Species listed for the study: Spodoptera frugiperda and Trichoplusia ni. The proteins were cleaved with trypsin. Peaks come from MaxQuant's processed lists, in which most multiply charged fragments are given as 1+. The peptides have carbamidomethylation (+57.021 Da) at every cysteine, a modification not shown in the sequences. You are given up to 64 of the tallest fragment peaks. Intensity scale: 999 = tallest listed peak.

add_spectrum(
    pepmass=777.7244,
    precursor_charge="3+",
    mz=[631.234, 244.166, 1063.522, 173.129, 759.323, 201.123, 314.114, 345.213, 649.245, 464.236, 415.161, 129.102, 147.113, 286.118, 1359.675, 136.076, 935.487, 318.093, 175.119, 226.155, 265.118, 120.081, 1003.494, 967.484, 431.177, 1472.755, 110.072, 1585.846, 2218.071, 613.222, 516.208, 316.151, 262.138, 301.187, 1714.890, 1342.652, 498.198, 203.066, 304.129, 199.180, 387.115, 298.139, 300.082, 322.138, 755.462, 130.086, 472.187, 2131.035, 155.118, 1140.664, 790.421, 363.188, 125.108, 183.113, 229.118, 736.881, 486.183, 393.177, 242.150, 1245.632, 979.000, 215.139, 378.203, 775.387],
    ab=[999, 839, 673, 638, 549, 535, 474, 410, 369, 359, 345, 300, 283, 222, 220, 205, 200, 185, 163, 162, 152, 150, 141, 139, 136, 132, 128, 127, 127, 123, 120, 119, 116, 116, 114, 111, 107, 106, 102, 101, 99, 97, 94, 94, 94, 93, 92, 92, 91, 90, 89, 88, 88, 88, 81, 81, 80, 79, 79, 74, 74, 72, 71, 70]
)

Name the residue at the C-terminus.
Lysine [K].

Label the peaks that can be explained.
147.113,y1+
244.166,y2+
345.213,y3+
1003.494,y9+
1245.632,y11+
1359.675,y12+
1472.755,y13+
736.881,y13++
1585.846,y14+
1714.890,y15+
2131.035,y19+
2218.071,y20+
201.123,b2+
316.151,b3+
431.177,b4+
129.102,y1-H2O+
130.086,y1-NH3+
226.155,y2-H2O+
1342.652,y12-NH3+
183.113,b2-H2O+
298.139,b3-H2O+
173.129,a2+
300.082,int. SDD-H2O
318.093,int. SDD

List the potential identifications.
LSDDSVEILNNKDDSEIVTPK [very high]

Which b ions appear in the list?
b2, b3 and b4.

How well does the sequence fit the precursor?
Expected m/z 777.7236; deviation +1.1 ppm.

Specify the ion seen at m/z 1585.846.
At m/z 1585.846 the ion is y14+, which denotes the last 14 residues (ILNNKDDSEIVTPK), charge 1+.